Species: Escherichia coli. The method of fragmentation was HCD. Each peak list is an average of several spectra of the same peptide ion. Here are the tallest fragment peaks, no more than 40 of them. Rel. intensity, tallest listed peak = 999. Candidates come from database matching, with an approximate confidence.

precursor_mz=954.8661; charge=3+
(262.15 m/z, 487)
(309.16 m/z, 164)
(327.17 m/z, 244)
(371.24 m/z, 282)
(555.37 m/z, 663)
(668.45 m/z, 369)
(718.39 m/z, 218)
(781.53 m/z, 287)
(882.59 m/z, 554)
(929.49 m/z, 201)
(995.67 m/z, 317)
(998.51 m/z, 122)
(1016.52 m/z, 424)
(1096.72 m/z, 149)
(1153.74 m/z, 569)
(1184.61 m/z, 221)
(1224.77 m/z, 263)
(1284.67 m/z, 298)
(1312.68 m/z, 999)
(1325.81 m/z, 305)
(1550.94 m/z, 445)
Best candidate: TLRPYSPNSPAQPQTAGTLTLLPVALR, confident, 99%
Modifications: none; Chemical formula: C128H212N36O38; Backbone bonds with an ion: 15 of 26; Source protein: 4-hydroxythreonine-4-phosphate dehydrogenase (pdxA, P19624); Location: 55-81; Organism: Escherichia coli; Residues the ladder does not order: T1-R3, P4-S6, P7-N8, P10-A11, P13-Q14, P23-R27
Identified fragments: internal PQT-H2O (309.16), internal PQT (327.17), b3 (371.24), y5 (555.37), y6 (668.45), b6 (718.39), y7 (781.53), y8 (882.59), b8 (929.49), y9 (995.67), b9-H2O (998.51), b9 (1016.52), y10 (1096.72), y11 (1153.74), b11 (1184.61), y12 (1224.77), a12 (1284.67), b12 (1312.68), y13 (1325.81), y15 (1550.94)